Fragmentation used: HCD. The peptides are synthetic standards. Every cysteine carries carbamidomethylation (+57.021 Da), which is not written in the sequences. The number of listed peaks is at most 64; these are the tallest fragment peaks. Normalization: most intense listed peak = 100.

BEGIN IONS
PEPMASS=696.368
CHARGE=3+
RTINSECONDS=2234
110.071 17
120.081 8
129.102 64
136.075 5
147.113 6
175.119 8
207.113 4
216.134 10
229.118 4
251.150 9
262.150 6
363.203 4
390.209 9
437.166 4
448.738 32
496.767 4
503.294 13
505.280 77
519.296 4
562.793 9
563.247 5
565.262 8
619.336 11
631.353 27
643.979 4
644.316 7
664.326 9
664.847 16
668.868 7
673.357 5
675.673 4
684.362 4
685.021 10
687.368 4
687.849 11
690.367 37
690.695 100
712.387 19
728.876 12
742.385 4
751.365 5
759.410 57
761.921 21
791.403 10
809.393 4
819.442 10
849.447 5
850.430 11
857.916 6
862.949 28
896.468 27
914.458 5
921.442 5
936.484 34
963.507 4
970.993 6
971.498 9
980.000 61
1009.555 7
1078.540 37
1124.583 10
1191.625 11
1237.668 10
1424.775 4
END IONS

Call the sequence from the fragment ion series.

Taking the precursor at m/z 696.368 with its charge of 3+, we get a neutral mass of 2086.082 Da.

From the C-terminus, the y series, with water plus one proton (19.018) as its origin:
y1 175.119: +156.101 = R
y2 262.150: +87.031 = S
y3 390.209: +128.059 = Q
y4 503.294: +113.085 = L/I
y5 631.353: +128.059 = Q
y6 759.410: +128.057 = Q
y7 896.468: +137.058 = H
y8 1009.555: +113.087 = L/I
y9 1124.583: +115.028 = D
y10 1237.668: +113.085 = L/I
Remaining mass between the last y ion and MH+: 849.42 = a gap that this step does not resolve

In the b series, reading runs from the N-terminus and begins at a proton (1.007):
b2 216.134: +215.127 = tentatively K + S, order unknown
b3 363.203: +147.069 = F
b5 565.262: +202.059 = tentatively A + M, or D + S, order unknown
b6 664.326: +99.064 = V
b7 751.365: +87.039 = S
b8 850.430: +99.065 = V
b9 963.507: +113.077 = L/I
b10 1078.540: +115.033 = D
b11 1191.625: +113.085 = L/I

From these steps alone: (215.127 Da)F(202.059 Da)VSVLDLHQQLQSR. Read L as L or I.

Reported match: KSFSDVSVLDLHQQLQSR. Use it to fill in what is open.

- KS: calculated 215.127, observed 215.127
- SD: calculated 202.059, observed 202.059
Its calculated mass is 2086.081 Da, and the precursor gives 2086.082.

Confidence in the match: 0.99
Matched peaks:
* 175.119 = y1
* 262.150 = y2
* 390.209 = y3
* 503.294 = y4
* 631.353 = y5
* 759.410 = y6
* 896.468 = y7
* 448.738 = y7++
* 1009.555 = y8
* 505.280 = y8++
* 1124.583 = y9
* 562.793 = y9++
* 1237.668 = y10
* 619.336 = y10++
* 668.868 = y11++
* 712.387 = y12++
* 761.921 = y13++
* 862.949 = y15++
* 936.484 = y16++
* 980.000 = y17++
* 216.134 = b2
* 363.203 = b3
* 565.262 = b5
* 664.326 = b6
* 751.365 = b7
* 850.430 = b8
* 963.507 = b9
* 1078.540 = b10
* 1191.625 = b11
* 664.847 = b12++
* 728.876 = b13++
* 849.447 = b15++
* 742.385 = y6-NH3
* 496.767 = y8-NH3++
* 970.993 = y17-H2O++
* 690.367 = precursor-H2O+++
* 690.695 = precursor-NH3+++
* 229.118 = internal-LD
* 251.150 = internal-LH
* 437.166 = internal-SFSD
* 110.071 = imm(H)
* 120.081 = imm(F)
* 971.498 = y17-H2O++ iso1